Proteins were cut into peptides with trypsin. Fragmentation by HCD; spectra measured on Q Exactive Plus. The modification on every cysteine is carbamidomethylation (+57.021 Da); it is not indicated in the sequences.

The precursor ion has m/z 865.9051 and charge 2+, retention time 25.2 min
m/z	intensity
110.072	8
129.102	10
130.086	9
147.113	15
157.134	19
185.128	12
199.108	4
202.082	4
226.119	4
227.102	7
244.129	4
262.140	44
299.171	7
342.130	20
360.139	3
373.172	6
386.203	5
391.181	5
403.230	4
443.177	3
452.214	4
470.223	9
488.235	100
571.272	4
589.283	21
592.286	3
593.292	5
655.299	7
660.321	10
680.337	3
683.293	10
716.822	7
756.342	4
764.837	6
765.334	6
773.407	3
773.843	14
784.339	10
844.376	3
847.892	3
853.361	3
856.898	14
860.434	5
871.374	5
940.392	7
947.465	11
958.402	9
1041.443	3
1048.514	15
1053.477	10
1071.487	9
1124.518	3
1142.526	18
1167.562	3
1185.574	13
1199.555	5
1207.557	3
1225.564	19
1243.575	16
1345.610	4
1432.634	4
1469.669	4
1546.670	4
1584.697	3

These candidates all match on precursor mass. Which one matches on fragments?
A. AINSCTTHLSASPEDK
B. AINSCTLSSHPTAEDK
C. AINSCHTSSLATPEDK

C - AINSCHTSSLATPEDK. Per candidate, the matched b and y ions number 17 for A, 17 for B and 29 for C.

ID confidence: 99%
Peaks accounted for: 488.235 is y4, 262.140 is y2, 589.283 is y5, 342.130 is int(PED), 157.134 is a2, 1225.564 is b12-18, 1142.526 is b11, 1243.575 is b12, 147.113 is y1, 1048.514 is y10, 856.898 is precursor-18^2+, 773.843 is y14^2+, 1185.574 is y11, 185.128 is b2, 947.465 is y9, 784.339 is b7, 683.293 is b6, 129.102 is y1-18, 1053.477 is b10-18, 660.321 is y6, 470.223 is y4-18, 1071.487 is b10, 958.402 is b9, 130.086 is y1-17, 110.072 is immonium H, 227.102 is int(PE), 299.171 is b3, 655.299 is a6, 940.392 is b9-18, 716.822 is y13^2+, 765.334 is y14-17^2+, 373.172 is y3-18, 764.837 is y14-18^2+, 860.434 is y8, 391.181 is y3, 386.203 is b4, 593.292 is y11^2+, 871.374 is b8, 199.108 is int(TP), 244.129 is y2-18, 1432.634 is y13, 202.082 is int(NS), 571.272 is y5-18, 1546.670 is y14, 1345.610 is y12, 1469.669 is b14, 756.342 is a7, 443.177 is int(TPED), 853.361 is b8-18, 773.407 is y7, 1167.562 is y11-18, 1584.697 is b15, 1124.518 is b11-18